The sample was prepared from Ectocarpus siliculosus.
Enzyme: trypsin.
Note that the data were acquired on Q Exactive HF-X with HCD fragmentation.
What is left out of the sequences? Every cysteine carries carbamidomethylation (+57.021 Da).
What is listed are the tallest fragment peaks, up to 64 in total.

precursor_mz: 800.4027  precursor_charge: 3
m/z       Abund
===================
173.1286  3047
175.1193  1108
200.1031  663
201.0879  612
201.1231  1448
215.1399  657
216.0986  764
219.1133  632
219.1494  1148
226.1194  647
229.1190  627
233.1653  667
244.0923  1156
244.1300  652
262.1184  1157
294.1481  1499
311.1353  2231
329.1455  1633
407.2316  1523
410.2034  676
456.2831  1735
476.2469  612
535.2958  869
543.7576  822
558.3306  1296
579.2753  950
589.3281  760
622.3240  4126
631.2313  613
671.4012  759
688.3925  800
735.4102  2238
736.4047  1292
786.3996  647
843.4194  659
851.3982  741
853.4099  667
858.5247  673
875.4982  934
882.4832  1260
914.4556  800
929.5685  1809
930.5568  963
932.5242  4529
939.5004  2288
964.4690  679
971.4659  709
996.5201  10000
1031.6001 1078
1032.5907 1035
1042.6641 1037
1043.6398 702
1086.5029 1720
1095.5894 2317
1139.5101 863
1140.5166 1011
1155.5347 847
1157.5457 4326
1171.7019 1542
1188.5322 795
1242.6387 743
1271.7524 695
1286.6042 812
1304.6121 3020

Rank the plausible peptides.
DKLVDTNGAGDAFVGGFLSQLM[Oxidation]K (99%)

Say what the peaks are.
internal-LS-CO = 173.1286 | internal-LS = 201.1231 | internal-TN = 216.0986 | internal-AF = 219.1133 | b(2)-H2O = 226.1194 | internal-AGD = 244.0923 | b(2) = 244.1300 | internal-GGF = 262.1184 | y(2) = 294.1481 | y(3) = 407.2316 | b(4) = 456.2831 | y(4) = 535.2958 | b(11)++ = 543.7576 | b(12)++ = 579.2753 | y(5) = 622.3240 | y(6) = 735.4102 | b(7) = 786.3996 | b(8) = 843.4194 | y(8)-CH4SO = 875.4982 | y(7) = 882.4832 | b(9) = 914.4556 | y(9)-CH4SO = 932.5242 | y(8) = 939.5004 | y(9) = 996.5201 | b(11) = 1086.5029 | y(10) = 1095.5894 | b(12)-NH3 = 1140.5166 | b(12) = 1157.5457 | b(13)-H2O = 1286.6042 | b(13) = 1304.6121

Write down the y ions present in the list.
y2, y3, y4, y5, y6, y7, y8, y9 and y10.

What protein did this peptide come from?
Adenosine kinase (Esi_0003_0176, D7FW16), residues 287 to 309.

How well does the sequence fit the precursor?
The m/z should be 800.4019 in theory, so the error is +1.0 ppm.

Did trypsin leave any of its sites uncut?
n = 1; after K2.